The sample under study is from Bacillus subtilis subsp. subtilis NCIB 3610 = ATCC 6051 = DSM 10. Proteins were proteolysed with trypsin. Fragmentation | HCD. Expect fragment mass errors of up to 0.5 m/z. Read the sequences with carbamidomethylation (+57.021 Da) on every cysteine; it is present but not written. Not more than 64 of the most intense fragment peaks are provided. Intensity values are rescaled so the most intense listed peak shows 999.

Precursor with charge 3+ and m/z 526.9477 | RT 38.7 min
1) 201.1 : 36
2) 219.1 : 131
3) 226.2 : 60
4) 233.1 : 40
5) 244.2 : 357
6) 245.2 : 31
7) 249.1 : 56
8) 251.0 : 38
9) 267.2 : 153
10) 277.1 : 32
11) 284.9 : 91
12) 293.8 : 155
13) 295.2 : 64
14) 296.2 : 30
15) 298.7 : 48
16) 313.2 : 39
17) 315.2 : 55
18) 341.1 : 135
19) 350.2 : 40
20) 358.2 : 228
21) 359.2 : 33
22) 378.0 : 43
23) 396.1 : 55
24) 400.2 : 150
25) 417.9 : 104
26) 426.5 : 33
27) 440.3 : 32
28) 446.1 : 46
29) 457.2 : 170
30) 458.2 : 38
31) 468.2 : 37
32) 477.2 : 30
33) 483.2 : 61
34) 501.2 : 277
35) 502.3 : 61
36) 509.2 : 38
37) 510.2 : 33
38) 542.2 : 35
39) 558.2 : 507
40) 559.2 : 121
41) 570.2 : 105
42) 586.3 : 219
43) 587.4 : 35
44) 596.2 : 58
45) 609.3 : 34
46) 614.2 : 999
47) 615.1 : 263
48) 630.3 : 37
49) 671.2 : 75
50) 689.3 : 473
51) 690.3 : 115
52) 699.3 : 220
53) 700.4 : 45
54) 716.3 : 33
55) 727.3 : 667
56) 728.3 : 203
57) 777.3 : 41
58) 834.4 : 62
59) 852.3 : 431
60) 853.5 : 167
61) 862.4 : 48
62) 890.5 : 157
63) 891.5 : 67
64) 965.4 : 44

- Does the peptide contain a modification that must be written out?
  The answer is no.

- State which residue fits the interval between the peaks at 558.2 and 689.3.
  The residue matching the gap of 131.1 is methionine (M), residue mass 131.0.

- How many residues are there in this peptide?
  14 residues long.

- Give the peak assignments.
  244.2 → y2
358.2 → y3
457.2 → y4
558.2 → y5
689.3 → y6
852.3 → y7
965.4 → y8
400.2 → b4
501.2 → b5
251.0 → b5^2+
614.2 → b6
727.3 → b7
890.5 → b8
341.1 → y3-NH3
834.4 → y7-H2O
267.2 → b3-H2O
596.2 → b6-H2O
586.3 → a6
359.2 → y3 iso1
458.2 → y4 iso1
502.3 → b5 iso1
559.2 → y5 iso1
615.1 → b6 iso1
690.3 → y6 iso1
728.3 → b7 iso1
853.5 → y7 iso1
891.5 → b8 iso1

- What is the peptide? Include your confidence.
  GRADTLIYMTVNPK, 99%

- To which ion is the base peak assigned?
  m/z 614.2 corresponds to b6, i.e. the first 6 residues (GRADTL), charge 1+.